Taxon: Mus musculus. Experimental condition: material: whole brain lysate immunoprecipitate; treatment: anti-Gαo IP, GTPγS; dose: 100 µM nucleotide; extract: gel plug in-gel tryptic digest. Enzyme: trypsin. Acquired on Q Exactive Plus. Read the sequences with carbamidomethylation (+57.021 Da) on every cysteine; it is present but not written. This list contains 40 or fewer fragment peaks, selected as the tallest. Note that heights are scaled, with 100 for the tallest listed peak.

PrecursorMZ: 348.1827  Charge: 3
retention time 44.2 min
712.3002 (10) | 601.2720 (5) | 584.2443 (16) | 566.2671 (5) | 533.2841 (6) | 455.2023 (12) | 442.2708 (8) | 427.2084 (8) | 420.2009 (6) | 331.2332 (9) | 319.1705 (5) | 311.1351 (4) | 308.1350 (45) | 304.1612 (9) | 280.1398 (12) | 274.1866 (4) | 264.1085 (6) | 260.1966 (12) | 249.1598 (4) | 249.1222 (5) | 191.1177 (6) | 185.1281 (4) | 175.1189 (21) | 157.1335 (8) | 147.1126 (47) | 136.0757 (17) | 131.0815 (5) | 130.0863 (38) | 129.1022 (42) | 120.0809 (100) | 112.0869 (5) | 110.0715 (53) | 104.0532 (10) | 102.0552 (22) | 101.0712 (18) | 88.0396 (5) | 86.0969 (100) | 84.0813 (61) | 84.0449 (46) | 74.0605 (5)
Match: MGPGSGPGALAK (85%)
Molecular formula: C44H75N13O14S; Calculated monoisotopic mass: 1041.5277 Da; Error: -1.4 ppm; Share of listed intensity explained: 43%; Cleavages seen: 3 of 11; Precursor neutral mass: 1041.526 Da
Assigned peaks:
y1^2 74.0605
imm(K-NH3) 84.0813
imm(L/I) 86.0969
imm(M) 104.0532
y1-H2O 129.1022
y1-NH3 130.0863
y1 147.1126
y3 331.2332
y5-NH3 442.2708
b7 584.2443
b9 712.3002